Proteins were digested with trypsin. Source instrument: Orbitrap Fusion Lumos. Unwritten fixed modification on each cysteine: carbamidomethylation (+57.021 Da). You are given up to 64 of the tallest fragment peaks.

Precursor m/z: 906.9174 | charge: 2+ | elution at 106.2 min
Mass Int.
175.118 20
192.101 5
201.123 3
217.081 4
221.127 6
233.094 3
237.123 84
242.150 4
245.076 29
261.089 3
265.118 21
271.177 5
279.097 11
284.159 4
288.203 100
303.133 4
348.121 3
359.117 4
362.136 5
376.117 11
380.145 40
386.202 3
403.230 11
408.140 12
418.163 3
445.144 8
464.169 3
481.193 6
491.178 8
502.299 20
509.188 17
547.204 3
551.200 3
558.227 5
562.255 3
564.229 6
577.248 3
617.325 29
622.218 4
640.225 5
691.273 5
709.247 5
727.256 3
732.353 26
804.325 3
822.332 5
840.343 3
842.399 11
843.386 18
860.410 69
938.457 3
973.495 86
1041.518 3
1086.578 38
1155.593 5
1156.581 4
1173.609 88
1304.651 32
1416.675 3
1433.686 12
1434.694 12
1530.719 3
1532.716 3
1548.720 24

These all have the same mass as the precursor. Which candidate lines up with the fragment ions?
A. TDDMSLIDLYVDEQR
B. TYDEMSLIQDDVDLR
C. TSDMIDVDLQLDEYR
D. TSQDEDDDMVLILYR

Answer: B (TYDEMSLIQDDVDLR).

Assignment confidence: 0.99
Annotation: 175.12 is y1 +R, 288.20 is y2 +L, 403.23 is y3 +D, 502.30 is y4 +V, 617.33 is y5 +D, 732.35 is y6 +D, 860.41 is y7 +Q, 973.50 is y8 +I, 1086.58 is y9 +L, 1173.61 is y10 +S, 1304.65 is y11 +M, 1433.69 is y12 +E, 1548.72 is y13 +D, 265.12 is b2 +TY, 380.15 is b3 +D, 509.19 is b4 +E, 640.23 is b5 +M, 727.26 is b6 +S, 840.34 is b7 +L, 271.18 is y2-NH3, 386.20 is y3-NH3, 842.40 is y7-H2O, 843.39 is y7-NH3, 1155.59 is y10-H2O, 1156.58 is y10-NH3, 1416.68 is y12-NH3, 1530.72 is y13-H2O, 362.14 is b3-H2O, 491.18 is b4-H2O, 622.22 is b5-H2O, 709.25 is b6-H2O, 822.33 is b7-H2O, 237.12 is a2, 481.19 is a4, 201.12 is internal SL, 217.08 is internal DE-CO, 233.09 is internal EM-CO, 242.15 is internal IQ, 245.08 is internal DE, 261.09 is internal EM, 279.10 is internal YD, 348.12 is internal EMS, 359.12 is internal QDD, 376.12 is internal DEM, 408.14 is internal YDE, 1434.69 is y12+i